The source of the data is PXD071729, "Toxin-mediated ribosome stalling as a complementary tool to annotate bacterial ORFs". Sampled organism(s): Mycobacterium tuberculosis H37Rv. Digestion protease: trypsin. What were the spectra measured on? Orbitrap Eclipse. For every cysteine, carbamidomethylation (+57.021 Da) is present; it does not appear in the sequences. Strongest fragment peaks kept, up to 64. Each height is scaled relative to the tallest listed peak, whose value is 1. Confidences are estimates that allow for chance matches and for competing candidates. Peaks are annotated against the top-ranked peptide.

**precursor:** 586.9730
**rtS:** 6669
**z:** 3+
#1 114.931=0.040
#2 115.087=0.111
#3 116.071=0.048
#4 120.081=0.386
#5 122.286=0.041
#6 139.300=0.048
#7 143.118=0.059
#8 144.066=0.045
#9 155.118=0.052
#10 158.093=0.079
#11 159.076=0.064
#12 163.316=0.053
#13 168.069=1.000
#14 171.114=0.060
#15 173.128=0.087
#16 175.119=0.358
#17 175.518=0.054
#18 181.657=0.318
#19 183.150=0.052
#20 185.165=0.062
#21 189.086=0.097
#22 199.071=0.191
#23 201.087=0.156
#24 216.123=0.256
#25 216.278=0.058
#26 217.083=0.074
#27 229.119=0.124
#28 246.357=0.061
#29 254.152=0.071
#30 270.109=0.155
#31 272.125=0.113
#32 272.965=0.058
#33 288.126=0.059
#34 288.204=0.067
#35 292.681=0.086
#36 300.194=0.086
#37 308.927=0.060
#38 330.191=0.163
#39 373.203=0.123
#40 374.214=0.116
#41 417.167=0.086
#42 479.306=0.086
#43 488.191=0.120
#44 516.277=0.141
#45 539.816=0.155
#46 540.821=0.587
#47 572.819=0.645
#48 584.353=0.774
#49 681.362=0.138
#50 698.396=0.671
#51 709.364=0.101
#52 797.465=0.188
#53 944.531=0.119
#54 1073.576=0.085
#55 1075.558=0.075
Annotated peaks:
* 175.119 = y1
* 374.214 = y3
* 584.353 = y5
* 292.681 = y5 2+
* 698.396 = y6
* 797.465 = y7
* 944.531 = y8
* 1073.576 = y9
* 217.083 = b2
* 417.167 = b4
* 488.191 = b5
* 158.093 = y1-NH3
* 681.362 = y6-NH3
* 199.071 = b2-H2O
* 270.109 = b3-H2O
* 189.086 = a2
* 143.118 = int(AV-CO)
* 171.114 = int(AV)
* 201.087 = int(AE)
* 229.119 = int(VE)
* 272.125 = int(AEA)
* 120.081 = immonium F
Hits:
- DTAEAVVEFVNPIQAR (99%)
Formula: C77H123N21O26
Calculated mass: 1757.8948 Da
Backbone bonds with an ion: 10 of 15
Organism: Mycobacterium tuberculosis
Order taken from the database: D1-T2, A3-E4, P12-I13, Q14-A15